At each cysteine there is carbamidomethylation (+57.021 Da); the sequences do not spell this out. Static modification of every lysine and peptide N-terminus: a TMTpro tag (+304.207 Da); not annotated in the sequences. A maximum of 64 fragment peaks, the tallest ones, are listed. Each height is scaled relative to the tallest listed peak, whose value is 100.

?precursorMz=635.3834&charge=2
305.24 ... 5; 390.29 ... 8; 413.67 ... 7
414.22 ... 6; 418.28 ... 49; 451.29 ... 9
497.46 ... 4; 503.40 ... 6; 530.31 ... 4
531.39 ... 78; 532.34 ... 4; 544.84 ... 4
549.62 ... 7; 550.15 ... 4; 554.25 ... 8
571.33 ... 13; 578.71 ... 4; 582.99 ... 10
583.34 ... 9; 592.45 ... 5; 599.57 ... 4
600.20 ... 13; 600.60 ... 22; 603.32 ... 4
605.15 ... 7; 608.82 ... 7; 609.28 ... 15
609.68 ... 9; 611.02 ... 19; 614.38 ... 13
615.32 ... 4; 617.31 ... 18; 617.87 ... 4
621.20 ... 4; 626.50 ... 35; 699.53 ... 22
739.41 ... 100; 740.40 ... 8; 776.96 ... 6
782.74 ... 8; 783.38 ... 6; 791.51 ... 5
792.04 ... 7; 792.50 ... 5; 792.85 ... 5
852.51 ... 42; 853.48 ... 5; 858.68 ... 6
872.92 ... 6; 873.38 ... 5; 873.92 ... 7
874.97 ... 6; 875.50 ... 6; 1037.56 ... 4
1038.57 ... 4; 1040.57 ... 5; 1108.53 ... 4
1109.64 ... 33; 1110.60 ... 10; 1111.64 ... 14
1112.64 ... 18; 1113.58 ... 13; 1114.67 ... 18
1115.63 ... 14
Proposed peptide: LIPAPGGQGR - confident
PTMs: only the fixed ones | Chemical formula: C50[13C]7H97N15[15N]2O15 | Monoisotopic mass: 1268.7526 Da | Matched intensity: 48% | Protein match: Uncharacterized protein (KY5_6286, A0A291QIJ6) | Protein positions: 21-30 | Neutral mass: 1268.752 Da | Stretches of unproven order: P3-A4, P5-R10
What each peak is:
y6 571.33
y8 739.41
y9 852.51
b1 418.28
b2 531.39
b4 699.53
y6-NH3 554.25
a1 390.29
a2 503.40
a3 600.60
prec-H2O^2 626.50
b2+i 532.34
y8+i 740.40

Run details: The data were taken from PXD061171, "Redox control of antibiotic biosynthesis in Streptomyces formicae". Source species: Streptomyces formicae. Sample details: material: whole-cell biomass; medium: SFM agar; time: 5 days growth. The protease used was trypsin. MS2 spectra: CID, acquired on Orbitrap Eclipse. Fragment tolerance: 0.5 m/z.